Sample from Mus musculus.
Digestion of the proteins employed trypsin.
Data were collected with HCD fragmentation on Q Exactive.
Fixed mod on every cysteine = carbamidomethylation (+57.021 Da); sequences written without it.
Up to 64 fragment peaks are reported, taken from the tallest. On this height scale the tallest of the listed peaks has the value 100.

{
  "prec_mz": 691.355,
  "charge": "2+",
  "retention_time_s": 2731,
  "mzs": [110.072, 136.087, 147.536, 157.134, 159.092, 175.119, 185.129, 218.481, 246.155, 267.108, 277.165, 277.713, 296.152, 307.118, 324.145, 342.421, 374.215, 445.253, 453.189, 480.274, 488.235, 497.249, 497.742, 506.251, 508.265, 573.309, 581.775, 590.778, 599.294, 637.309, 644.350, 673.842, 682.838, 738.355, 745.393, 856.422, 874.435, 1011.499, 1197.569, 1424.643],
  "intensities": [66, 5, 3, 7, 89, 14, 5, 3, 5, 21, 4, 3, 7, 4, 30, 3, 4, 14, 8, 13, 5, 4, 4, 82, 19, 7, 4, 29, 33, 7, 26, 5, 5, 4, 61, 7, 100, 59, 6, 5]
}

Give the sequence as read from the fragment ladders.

The precursor's neutral mass is 1380.695 Da, given m/z 691.355 and charge 2+.

Reading the y ions from the C-terminus, with water plus a proton (19.018) as the start:
y1 175.119: +156.101 = R
y2 246.155: +71.036 = A
y3 374.215: +128.060 = Q
y4 445.253: +71.038 = A
y5 573.309: +128.056 = Q
y6 644.350: +71.041 = A
y7 745.393: +101.043 = T
y8 874.435: +129.042 = E
y9 1011.499: +137.064 = H
y10 1197.569: +186.070 = W
What remains between the final y ion and the whole peptide (MH+)? 184.13 = a gap that fits A + L/I (order open)

b series read N-terminus first; origin at a proton (1.007):
b2 185.129: +184.122 = a gap that fits A + L/I (order open)
b4 508.265: +323.136 = a gap that fits H + W (order open)
b5 637.309: +129.044 = E
b6 738.355: +101.046 = T

That gives [184.122 Da]WHETAQAQAR; these steps do not settle the rest.

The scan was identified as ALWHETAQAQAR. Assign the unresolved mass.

AL accounts for the 184.122 gap (calc. 184.121).
Whole peptide: calculated 1380.690 Da, measured 1380.695.

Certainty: 0.99
Assignments: 175.119: y1, 246.155: y2, 374.215: y3, 445.253: y4, 573.309: y5, 644.350: y6, 745.393: y7, 874.435: y8, 1011.499: y9, 506.251: y9^2+, 1197.569: y10, 599.294: y10^2+, 185.129: b2, 508.265: b4, 637.309: b5, 738.355: b6, 856.422: y8-H2O, 497.249: y9-H2O^2+, 497.742: y9-NH3^2+, 590.778: y10-NH3^2+, 157.134: a2, 480.274: a4, 682.838: p-NH3^2+, 267.108: internal HE, 296.152: internal WH-CO, 324.145: internal WH, 453.189: internal WHE, 110.072: imm H, 159.092: imm W